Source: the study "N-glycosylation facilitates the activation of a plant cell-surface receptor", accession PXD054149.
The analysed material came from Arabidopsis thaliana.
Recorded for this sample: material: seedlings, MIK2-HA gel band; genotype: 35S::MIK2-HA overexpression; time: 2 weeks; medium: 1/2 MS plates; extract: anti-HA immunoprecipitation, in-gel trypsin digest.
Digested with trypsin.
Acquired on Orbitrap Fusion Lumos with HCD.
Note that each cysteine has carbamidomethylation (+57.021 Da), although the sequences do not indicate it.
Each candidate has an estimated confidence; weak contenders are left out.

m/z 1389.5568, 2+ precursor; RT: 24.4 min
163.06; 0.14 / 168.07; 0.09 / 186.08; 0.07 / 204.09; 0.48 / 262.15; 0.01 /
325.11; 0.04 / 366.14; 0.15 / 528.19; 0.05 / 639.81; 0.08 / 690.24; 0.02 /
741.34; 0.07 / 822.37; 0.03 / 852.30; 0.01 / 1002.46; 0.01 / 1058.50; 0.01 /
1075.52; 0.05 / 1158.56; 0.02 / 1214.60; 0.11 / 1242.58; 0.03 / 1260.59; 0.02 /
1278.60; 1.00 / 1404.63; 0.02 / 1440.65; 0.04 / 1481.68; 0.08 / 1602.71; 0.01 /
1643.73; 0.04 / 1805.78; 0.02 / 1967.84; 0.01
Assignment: no reliable match
Precursor neutral mass: 2777.099 Da